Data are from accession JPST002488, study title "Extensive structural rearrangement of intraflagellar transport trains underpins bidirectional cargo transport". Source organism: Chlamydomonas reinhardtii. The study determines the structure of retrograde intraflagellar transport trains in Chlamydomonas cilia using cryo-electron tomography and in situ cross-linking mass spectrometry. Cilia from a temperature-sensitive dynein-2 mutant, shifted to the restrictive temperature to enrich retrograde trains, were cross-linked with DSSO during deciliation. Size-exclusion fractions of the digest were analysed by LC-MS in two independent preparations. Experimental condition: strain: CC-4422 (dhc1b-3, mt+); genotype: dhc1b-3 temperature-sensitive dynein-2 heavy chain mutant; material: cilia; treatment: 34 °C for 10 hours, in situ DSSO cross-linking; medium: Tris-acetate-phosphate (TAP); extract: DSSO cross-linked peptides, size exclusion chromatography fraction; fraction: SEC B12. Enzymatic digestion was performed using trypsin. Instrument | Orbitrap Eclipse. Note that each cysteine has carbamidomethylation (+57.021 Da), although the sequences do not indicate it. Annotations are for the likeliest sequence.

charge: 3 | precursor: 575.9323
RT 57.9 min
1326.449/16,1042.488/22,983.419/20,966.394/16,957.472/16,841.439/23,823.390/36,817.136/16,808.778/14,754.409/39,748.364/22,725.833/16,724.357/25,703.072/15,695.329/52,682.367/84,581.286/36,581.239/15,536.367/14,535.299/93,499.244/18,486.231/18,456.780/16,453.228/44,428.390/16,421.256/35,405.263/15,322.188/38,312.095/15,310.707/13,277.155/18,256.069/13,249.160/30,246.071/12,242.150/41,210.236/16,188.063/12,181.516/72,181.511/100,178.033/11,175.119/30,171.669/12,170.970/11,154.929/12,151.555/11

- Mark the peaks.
  175.119	y1
242.150	b2
322.188	y2
453.228	y3
581.286	y4
695.329	y5
823.390	y6
966.394	y7-NH3
983.419	y7

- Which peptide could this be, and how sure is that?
  LQVSWECQNQMFR
Chance of being right: 99%
Other possibilities: none